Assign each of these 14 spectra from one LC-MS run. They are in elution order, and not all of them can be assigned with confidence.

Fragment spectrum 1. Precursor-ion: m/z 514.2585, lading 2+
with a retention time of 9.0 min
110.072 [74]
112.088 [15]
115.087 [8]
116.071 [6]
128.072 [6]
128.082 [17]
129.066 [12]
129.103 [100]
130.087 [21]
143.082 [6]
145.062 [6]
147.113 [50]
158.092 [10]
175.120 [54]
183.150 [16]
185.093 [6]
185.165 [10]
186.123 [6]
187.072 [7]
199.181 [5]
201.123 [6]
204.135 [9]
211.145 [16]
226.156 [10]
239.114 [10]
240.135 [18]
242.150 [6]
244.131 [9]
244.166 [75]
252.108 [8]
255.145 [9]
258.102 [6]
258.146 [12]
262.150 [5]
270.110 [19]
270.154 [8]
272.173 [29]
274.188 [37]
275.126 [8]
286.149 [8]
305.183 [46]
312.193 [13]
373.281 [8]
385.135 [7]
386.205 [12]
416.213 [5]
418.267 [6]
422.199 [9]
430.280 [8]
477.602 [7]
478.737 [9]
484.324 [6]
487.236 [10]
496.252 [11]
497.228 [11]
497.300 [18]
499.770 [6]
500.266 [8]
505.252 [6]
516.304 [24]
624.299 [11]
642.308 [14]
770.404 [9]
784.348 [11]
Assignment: AGEKEPD[+57.0215]PK
Probability: 0.60
Not ruled out: AGEKE[+57.0215]PDPK, probability 0.10
Same sequence; the site is what is uncertain.
Precursor neutral mass: 1026.502 Da
Ions assigned (top candidate):
129.066 b2
129.103 y1-H2O
130.087 y1-NH3
147.113 y1
185.093 b4-NH3^2+
226.156 y2-H2O
244.166 y2
386.205 b4
416.213 y3
478.737 y8^2+
505.252 precursor-H2O^2+
624.299 y5-H2O
642.308 y5
770.404 y6
784.348 b7

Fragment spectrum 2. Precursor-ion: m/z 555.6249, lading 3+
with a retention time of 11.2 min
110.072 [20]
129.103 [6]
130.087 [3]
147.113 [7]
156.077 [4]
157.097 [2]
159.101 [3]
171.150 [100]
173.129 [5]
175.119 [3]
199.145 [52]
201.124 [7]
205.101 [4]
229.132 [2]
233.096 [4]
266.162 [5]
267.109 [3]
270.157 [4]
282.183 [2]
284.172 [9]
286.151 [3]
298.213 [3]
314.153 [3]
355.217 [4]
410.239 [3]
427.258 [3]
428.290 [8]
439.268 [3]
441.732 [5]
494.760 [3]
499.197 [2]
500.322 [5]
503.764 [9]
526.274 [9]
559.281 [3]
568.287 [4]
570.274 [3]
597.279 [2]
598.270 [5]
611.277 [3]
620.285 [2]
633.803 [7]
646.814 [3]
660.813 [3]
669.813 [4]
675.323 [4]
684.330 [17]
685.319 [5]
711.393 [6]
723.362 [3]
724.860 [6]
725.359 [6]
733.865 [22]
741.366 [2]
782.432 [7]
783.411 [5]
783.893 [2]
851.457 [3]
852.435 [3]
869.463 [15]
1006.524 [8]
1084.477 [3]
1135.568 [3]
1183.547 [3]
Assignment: VVVTMEHSAK[+57.0215]GNAHK
Probability: 0.75
Precursor neutral mass: 1663.853 Da
Ions assigned:
110.072 H immonium
129.103 y1-H2O
130.087 y1-NH3
147.113 y1
171.150 a2
173.129 int. VT-CO
199.145 b2
201.124 int. VT
205.101 int. TM-CO
233.096 int. TM
266.162 y2-H2O
267.109 int. EH
284.172 y2
298.213 b3
494.760 y9-H2O^2+
499.197 int. TMEH
503.764 y9^2+
526.274 y5
559.281 y10-H2O^2+
568.287 y10^2+
633.803 y11^2+
675.323 y12-H2O^2+
684.330 y12^2+
711.393 y6
724.860 y13-H2O^2+
725.359 y13-H2O^2+ isotope
733.865 y13^2+
782.432 y7
851.457 y8-H2O
852.435 y8-NH3
869.463 y8
1006.524 y9
1135.568 y10

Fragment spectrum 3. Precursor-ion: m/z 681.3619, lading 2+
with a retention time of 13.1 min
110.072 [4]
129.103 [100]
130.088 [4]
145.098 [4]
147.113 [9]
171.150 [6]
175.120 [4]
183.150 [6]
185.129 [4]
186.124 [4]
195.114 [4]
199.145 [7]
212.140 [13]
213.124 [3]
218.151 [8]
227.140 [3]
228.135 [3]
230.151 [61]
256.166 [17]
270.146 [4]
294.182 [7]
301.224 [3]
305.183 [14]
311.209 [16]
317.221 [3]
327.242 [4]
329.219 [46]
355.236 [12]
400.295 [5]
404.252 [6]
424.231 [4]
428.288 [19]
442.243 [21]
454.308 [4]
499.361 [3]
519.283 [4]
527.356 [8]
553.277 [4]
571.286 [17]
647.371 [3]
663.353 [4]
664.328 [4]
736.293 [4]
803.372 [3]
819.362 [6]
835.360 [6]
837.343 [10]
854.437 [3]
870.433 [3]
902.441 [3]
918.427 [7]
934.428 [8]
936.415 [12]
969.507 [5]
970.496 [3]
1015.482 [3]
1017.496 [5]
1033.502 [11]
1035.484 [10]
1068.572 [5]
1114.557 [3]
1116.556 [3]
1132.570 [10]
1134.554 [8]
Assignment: TKVVVTM[+31.9898]EHSAK
Probability: 0.85
Theoretical neutral mass: 1360.7021 Da
Matched intensity: 69%
Bonds covered: 9 of 11
Precursor neutral mass: 1360.709 Da
Ions assigned:
110.072 H immonium
129.103 y1-H2O
130.088 y1-NH3
147.113 y1
171.150 int. VV-CO
199.145 int. VV
212.140 b2-H2O
213.124 b2-NH3
218.151 y2
230.151 b2
301.224 a3
305.183 y3
311.209 b3-H2O
327.242 int. KVV
329.219 b3
400.295 a4
424.231 y4-H2O
428.288 b4
442.243 y4
499.361 a5
527.356 b5
553.277 y5-H2O
571.286 y5
835.360 y7
934.428 y8
1015.482 y9-H2O
1033.502 y9
1114.557 y10-H2O
1132.570 y10

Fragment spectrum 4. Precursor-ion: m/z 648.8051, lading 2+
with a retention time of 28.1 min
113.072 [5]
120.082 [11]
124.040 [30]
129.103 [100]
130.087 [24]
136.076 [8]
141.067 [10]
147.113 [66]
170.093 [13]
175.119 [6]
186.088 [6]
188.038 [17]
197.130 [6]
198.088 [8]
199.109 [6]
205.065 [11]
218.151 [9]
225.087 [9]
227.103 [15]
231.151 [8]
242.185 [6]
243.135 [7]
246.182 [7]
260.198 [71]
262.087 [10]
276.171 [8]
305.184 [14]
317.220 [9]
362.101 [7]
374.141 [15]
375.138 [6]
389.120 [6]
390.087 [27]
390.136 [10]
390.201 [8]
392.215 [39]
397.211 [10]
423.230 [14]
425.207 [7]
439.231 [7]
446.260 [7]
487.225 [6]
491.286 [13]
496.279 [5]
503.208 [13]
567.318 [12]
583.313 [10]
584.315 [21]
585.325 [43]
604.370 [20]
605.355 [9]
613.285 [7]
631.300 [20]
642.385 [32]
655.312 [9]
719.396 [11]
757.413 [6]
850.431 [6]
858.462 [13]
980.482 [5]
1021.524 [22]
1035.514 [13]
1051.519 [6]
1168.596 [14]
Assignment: [+57.0215]-GM[+15.9949]GGAMDLVSSAK
Probability: 0.40
Not ruled out: GM[+15.9949]GGAM[+57.0215]DLVSSAK, probability 0.10
Same sequence; the site is what is uncertain.
Precursor neutral mass: 1295.596 Da
Ions assigned (top candidate):
129.103 y1-H2O
130.087 y1-NH3
147.113 y1
186.088 int. GGA
198.088 b2-CH4SO
218.151 y2
262.087 b2
305.184 y3
375.138 int. GAMD
392.215 y4
491.286 y5
604.370 y6
719.396 y7
850.431 y8
1035.514 y11

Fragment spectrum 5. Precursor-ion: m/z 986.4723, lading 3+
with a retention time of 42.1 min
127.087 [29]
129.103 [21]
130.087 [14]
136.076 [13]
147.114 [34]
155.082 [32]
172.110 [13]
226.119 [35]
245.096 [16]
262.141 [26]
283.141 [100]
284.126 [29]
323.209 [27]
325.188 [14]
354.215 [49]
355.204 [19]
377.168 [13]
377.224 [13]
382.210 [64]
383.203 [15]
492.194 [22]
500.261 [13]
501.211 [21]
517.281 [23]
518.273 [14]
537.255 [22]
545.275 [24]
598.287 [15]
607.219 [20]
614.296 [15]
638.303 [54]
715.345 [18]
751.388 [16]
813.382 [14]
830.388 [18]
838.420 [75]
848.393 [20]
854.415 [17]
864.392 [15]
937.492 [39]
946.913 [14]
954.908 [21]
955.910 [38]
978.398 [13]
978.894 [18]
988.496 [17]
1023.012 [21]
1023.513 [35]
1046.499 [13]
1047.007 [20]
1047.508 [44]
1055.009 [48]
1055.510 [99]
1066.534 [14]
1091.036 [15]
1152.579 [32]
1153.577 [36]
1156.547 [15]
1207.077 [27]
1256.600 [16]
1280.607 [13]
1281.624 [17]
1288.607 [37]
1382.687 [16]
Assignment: GPQVYTMAPPKEEM[+15.9949]TQSQ[+0.9840]VSITC[+57.0215]MVK
Probability: 0.85
Not ruled out: GPQVYTMAPPKEEM[+15.9949]TQ[+0.9840]SQVSITC[+57.0215]MVK, probability 0.05
Same sequence; the site is what is uncertain.
Theoretical neutral mass: 2956.3690 Da
Matched intensity: 61%
Bonds covered: 15 of 25
Precursor neutral mass: 2956.395 Da
Ions assigned (top candidate):
127.087 a2
129.103 y1-H2O
130.087 y1-NH3
136.076 Y immonium
147.114 y1
155.082 b2
226.119 int. PQ
283.141 b3
323.209 int. PPK
325.188 int. PQV
354.215 a4
377.224 y3
382.210 b4
492.194 int. TC[+57.0215]MV
517.281 a5
537.255 y4
545.275 b5
638.303 y5
751.388 y6
830.388 b8-H2O
838.420 y7
848.393 b8
937.492 y8
1046.499 y18-H2O^2+
1047.007 y18-H2O^2+ isotope
1047.508 y18-H2O^2+ 2nd isotope
1055.510 y18^2+
1066.534 y9
1156.547 y20^2+
1256.600 y22-CH4SO^2+
1281.624 y11
1288.607 y22^2+

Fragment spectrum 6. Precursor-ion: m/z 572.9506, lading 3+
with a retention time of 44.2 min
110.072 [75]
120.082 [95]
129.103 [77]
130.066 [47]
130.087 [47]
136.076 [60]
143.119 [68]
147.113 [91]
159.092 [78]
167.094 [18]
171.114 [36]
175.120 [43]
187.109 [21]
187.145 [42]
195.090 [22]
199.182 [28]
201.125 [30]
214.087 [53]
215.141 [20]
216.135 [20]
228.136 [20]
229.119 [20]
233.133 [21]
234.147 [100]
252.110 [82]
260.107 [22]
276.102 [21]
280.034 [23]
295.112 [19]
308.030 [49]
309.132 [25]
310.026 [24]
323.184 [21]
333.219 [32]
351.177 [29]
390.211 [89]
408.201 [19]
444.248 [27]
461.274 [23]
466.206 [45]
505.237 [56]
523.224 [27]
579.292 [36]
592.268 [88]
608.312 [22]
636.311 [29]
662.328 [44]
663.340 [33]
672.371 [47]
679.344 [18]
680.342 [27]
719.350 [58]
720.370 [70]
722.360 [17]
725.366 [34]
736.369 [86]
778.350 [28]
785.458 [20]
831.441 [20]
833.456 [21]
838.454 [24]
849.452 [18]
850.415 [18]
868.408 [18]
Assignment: GGHVDLTM[+57.0215]LGAM[+15.9949]QVSK
Probability: 0.35
Precursor neutral mass: 1715.830 Da
Ions assigned:
110.072 H immonium
129.103 y1-H2O
130.087 y1-NH3
147.113 y1
216.135 y2-H2O
234.147 y2
252.110 b3
276.102 int. GAM[+15.9949]
323.184 a4
333.219 y3
351.177 b4
444.248 y4-NH3
461.274 y4
466.206 b5
579.292 b6
608.312 y5
662.328 b7-H2O
672.371 y7-CH4SO
679.344 y6
680.342 b7
719.350 y7-NH3
736.369 y7
785.458 y8-CH4SO
831.441 y8-H2O
849.452 y8
868.408 b8

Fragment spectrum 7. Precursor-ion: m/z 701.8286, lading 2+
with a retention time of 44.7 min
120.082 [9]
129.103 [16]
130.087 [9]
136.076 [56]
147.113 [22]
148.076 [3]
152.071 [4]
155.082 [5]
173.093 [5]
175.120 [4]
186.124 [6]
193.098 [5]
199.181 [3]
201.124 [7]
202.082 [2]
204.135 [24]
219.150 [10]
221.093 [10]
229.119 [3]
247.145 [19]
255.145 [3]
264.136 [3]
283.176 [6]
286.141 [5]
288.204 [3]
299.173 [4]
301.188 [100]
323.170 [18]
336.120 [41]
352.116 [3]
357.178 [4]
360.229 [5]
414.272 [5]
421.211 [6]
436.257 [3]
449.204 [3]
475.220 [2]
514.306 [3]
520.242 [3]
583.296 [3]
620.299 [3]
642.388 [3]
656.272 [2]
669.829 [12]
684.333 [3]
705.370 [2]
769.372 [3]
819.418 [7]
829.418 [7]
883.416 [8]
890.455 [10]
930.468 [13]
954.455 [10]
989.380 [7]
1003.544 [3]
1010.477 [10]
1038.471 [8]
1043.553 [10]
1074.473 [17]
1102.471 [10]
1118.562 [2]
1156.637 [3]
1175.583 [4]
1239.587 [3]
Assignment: none found
Precursor neutral mass: 1401.643 Da

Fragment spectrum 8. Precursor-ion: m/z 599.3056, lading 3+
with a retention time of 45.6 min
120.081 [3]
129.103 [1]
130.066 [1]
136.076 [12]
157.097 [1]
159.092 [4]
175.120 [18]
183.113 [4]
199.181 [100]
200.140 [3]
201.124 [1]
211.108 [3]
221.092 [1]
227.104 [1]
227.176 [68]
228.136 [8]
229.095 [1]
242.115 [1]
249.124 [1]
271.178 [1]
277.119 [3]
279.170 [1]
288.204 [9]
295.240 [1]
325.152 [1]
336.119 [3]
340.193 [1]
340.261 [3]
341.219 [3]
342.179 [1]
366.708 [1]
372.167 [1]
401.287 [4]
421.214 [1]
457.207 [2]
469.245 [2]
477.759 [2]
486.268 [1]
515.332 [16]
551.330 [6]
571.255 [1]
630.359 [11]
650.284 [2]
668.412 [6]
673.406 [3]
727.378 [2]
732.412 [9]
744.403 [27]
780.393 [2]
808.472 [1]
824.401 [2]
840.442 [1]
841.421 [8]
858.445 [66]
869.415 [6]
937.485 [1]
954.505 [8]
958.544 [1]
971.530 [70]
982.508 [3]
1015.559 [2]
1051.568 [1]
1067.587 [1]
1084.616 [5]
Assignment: unknown
Precursor neutral mass: 1794.895 Da

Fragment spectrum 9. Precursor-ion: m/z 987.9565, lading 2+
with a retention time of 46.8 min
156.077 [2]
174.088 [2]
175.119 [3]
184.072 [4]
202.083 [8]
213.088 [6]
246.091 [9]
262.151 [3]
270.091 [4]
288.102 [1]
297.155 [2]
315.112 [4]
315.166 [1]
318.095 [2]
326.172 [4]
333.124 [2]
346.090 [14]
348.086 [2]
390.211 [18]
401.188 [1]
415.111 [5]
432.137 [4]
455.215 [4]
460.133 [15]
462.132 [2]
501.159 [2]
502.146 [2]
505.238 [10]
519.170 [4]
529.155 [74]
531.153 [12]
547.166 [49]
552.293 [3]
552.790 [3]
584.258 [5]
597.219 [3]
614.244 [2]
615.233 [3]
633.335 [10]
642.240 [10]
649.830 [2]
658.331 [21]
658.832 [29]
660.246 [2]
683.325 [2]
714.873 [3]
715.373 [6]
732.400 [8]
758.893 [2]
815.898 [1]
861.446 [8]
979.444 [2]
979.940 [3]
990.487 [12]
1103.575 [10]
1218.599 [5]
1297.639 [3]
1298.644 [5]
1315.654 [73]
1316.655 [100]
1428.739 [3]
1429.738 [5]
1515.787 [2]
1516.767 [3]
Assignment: C[+39.9949]AMNSLPDIEEVKDQSR
Probability: 0.70
Precursor neutral mass: 1973.898 Da
Ions assigned:
174.088 int. NS-CO
175.119 y1
184.072 int. NS-H2O
202.083 int. NS
213.088 int. PD
246.091 int. MN
262.151 y2
297.155 int. NSL-H2O
315.112 int. MNS-H2O
315.166 int. NSL
318.095 a3
326.172 int. LPD
333.124 int. MNS
346.090 b3
390.211 y3
432.137 a4
455.215 int. PDIE
460.133 b4
505.238 y4
519.170 a5
529.155 b5-H2O
547.166 b5
552.293 y9^2+
552.790 y9^2+ isotope
584.258 int. PDIEE
633.335 y5
642.240 b6-H2O
658.331 y11^2+
658.832 y11^2+ isotope
660.246 b6
683.325 int. PDIEEV
714.873 y12^2+
715.373 y6-NH3
732.400 y6
861.446 y7
979.444 precursor-NH3^2+
979.940 precursor-NH3^2+ isotope
990.487 y8
1103.575 y9
1218.599 y10
1297.639 y11-H2O
1315.654 y11
1316.655 y11 isotope
1428.739 y12
1429.738 y12 isotope

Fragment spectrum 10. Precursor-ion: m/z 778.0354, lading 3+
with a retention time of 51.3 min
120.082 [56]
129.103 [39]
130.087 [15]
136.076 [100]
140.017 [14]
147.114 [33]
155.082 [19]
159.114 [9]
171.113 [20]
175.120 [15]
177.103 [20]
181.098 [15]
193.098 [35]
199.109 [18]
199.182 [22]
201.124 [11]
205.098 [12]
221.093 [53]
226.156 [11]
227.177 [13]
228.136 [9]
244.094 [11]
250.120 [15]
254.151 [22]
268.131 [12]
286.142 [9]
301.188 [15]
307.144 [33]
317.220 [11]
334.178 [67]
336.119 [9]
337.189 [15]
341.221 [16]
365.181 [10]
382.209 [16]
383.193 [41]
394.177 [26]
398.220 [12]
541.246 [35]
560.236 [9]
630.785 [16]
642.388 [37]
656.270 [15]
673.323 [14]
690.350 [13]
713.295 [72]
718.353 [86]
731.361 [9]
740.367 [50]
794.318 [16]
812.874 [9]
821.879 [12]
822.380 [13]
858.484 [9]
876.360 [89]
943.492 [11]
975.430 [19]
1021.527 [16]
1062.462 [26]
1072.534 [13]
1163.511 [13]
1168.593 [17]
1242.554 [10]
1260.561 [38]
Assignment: GYLLNEPGVQ[+0.9840]PTSVYGDFSC[+57.0215]K
Probability: 0.98
Theoretical neutral mass: 2331.0729 Da
Matched intensity: 71%
Bonds covered: 15 of 20
Precursor neutral mass: 2331.084 Da
Ions assigned:
120.082 F immonium
129.103 y1-H2O
130.087 y1-NH3
136.076 Y immonium
147.114 y1
155.082 int. PG
171.113 int. PT-CO
181.098 int. PT-H2O
193.098 a2
199.109 int. PT
199.182 int. LL-CO
221.093 b2
227.177 int. LL
228.136 int. LN
244.094 int. NE
254.151 int. PGV
286.142 int. GVQ[+0.9840]
307.144 y2
334.178 b3
336.119 int. YGD
341.221 int. LLN
383.193 int. EPGV
394.177 y3
541.246 y4
630.785 y11^2+
656.270 y5
673.323 b6-NH3
690.350 b6
713.295 y6
812.874 y15-H2O^2+
821.879 y15^2+
822.380 y15^2+ isotope
876.360 y7
943.492 b9
975.430 y8
1062.462 y9
1072.534 b10
1163.511 y10
1242.554 y11-H2O
1260.561 y11

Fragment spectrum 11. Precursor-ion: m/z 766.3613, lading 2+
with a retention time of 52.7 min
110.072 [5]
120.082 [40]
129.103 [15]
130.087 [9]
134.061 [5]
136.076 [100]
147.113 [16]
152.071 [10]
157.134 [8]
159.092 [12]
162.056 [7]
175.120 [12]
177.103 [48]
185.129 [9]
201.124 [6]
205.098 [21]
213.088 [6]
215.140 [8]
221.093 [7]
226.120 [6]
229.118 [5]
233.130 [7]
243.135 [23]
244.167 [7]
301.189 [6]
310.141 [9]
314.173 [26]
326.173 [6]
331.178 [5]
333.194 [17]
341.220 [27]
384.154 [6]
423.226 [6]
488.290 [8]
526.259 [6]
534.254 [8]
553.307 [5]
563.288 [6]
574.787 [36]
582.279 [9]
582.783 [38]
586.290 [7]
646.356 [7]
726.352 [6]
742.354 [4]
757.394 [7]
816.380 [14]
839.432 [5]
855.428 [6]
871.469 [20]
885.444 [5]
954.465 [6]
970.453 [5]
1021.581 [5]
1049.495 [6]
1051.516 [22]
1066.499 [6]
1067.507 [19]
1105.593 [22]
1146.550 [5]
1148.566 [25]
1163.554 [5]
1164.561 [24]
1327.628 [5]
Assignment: GFYPP[+15.9949]DIYTEWK
Probability: 0.50
Not ruled out: GFYP[+15.9949]PDIYTEWK, probability 0.20
Same sequence; the site is what is uncertain.
Precursor neutral mass: 1530.708 Da
Ions assigned (top candidate):
120.082 F immonium
129.103 y1-H2O
130.087 y1-NH3
136.076 Y immonium
147.113 y1
159.092 W immonium
177.103 a2
201.124 int. DI-CO
205.098 b2
229.118 int. DI
333.194 y2
534.254 y8^2+
563.288 y4
582.783 y9^2+
726.352 y5
839.432 y6
954.465 y7
1049.495 y8-H2O
1067.507 y8
1146.550 y9-H2O
1164.561 y9
1327.628 y10

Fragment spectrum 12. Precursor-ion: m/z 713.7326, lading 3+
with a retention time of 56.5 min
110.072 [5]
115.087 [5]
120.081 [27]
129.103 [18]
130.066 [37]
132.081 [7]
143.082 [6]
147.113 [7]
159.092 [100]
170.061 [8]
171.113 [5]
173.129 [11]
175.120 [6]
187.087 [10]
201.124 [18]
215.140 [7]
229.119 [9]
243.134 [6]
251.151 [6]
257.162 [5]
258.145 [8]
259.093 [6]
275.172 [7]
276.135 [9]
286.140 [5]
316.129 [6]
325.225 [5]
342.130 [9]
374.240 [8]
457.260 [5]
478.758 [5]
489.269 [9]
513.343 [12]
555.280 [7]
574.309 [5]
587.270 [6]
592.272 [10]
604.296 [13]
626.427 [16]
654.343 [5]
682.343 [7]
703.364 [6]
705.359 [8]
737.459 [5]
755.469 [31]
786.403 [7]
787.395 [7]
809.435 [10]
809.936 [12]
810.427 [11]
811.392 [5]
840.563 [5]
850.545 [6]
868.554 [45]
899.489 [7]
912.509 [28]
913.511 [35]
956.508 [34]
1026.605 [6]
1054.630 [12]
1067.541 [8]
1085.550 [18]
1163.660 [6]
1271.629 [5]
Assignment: KGLTLIELWEGLT[-18.0106]VDDVQK
Probability: 0.90
Theoretical neutral mass: 2138.1623 Da
Matched intensity: 55%
Bonds covered: 14 of 18
Precursor neutral mass: 2138.176 Da
Ions assigned:
129.103 y1-H2O
147.113 y1
159.092 W immonium
171.113 int. GL
215.140 int. LT
243.134 int. IE
257.162 y2-H2O
258.145 y2-NH3
275.172 y2
316.129 int. WE
374.240 y3
478.758 y9^2+
489.269 y4
513.343 b5
587.270 y5-NH3
604.296 y5
626.427 b6
703.364 y6
737.459 b7-H2O
755.469 b7
786.403 y7
840.563 a8
850.545 b8-H2O
868.554 b8
899.489 y8
956.508 y9
1054.630 b9
1067.541 y10-H2O
1085.550 y10
1271.629 y11

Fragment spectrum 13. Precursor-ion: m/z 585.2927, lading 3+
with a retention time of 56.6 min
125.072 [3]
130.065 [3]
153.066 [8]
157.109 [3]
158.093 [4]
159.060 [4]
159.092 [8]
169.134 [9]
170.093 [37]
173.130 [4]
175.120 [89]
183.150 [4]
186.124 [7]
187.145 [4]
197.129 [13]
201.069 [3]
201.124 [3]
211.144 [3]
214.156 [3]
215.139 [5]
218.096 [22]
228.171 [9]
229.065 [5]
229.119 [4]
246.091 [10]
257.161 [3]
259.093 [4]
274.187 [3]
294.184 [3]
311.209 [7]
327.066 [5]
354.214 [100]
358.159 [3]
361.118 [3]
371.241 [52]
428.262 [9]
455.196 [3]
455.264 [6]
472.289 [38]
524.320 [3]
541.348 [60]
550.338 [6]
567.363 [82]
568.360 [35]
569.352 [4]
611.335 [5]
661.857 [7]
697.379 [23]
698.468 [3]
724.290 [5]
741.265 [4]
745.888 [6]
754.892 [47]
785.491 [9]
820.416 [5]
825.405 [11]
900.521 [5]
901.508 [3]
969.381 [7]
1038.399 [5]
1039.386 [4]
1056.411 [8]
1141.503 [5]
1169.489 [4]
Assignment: unknown
Precursor neutral mass: 1752.856 Da

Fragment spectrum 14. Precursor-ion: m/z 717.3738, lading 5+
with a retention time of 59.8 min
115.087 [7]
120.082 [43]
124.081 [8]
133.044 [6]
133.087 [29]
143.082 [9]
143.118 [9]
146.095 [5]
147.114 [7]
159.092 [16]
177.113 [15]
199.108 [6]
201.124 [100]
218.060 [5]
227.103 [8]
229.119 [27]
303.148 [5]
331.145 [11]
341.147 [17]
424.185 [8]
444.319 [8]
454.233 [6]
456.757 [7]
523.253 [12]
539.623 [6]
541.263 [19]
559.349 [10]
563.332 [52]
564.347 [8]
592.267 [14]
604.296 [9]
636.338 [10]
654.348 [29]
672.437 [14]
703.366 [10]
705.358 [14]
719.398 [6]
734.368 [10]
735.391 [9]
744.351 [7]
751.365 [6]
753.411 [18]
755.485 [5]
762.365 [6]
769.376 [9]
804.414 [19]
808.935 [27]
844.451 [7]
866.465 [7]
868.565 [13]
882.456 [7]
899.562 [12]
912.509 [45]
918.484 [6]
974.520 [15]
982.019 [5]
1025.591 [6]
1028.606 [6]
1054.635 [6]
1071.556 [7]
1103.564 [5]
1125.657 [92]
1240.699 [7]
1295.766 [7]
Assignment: AAETTVVEVEEIVDIGAFAPEDIHIPQIYVHR with a sodium ion in place of a proton (+21.982 Da) (unlocalised)
Probability: 0.40
Precursor neutral mass: 3581.833 Da
Ions assigned:
115.087 a2
120.082 F immonium
143.082 b2
456.757 y7^2+
539.623 y13^3+
654.348 b7-H2O
705.358 int. PEDIHI
808.935 y13^2+
844.451 y14^2+
912.509 y7
982.019 y17^2+
1025.591 y8

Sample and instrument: The specimen is from Homo sapiens. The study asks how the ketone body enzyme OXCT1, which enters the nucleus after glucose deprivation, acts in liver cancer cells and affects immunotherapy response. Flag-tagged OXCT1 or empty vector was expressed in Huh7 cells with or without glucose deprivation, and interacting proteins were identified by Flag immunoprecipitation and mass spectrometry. The sample: strain: Huh7; material: cells; extract: Flag immunoprecipitate, in-gel trypsin digest. Cleaved with trypsin. Instrument: Q Exactive HF-X, HCD.